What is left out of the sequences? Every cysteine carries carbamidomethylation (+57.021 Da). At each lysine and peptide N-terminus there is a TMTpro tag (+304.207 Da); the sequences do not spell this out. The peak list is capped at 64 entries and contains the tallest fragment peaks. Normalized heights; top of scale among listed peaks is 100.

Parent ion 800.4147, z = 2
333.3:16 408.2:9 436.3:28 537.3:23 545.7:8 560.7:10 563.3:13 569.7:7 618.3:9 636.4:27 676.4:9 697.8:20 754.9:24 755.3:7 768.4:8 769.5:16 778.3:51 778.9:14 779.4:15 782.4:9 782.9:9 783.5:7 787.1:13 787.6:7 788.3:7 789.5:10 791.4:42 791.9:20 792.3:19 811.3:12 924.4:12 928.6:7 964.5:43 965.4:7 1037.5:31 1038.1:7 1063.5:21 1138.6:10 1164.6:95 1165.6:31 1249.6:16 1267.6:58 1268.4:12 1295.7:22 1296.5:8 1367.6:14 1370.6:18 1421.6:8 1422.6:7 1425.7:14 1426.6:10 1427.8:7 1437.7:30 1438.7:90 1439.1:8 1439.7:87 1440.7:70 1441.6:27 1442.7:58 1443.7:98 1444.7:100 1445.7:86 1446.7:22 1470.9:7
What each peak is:
  333.3 y_3
  408.2 a_1
  436.3 b_1
  537.3 b_2
  563.3 y_5
  618.3 b_3-H2O
  636.4 b_3
  676.4 y_6
  768.4 a_4
  778.3 b_4-H2O
  791.4 precursor-H2O 2+
  924.4 b_5
  964.5 y_8
  965.4 y_8 13C
  1037.5 b_6
  1063.5 y_9
  1138.6 b_7
  1164.6 y_10
  1165.6 y_10 13C
  1249.6 b_8-H2O
  1267.6 b_8
  1425.7 b_10
  1426.6 b_10 13C
Best hit: MTVCQLTEGTR
Match confidence: 0.99
Modifications: only the fixed ones; Chemical formula: C59[13C]7H115N17[15N]2O22S2; Intensity explained: 36%; Bond coverage: 8 of 10; Residues whose order the peaks leave open: C4-Q5, G9-T10

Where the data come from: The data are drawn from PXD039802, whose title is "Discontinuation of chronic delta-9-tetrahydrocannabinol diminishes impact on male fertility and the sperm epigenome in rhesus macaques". This one is from Macaca mulatta. Experimental condition: run type: fraction series; material: seminal fluid; mixed conditions: pre-THC, moderate THC, heavy THC and post-discontinuation samples plus pooled reference. The enzyme used for digestion was trypsin. Spectra were acquired on Orbitrap Fusion. Fragments were measured at unit resolution, so match them within 0.5 m/z.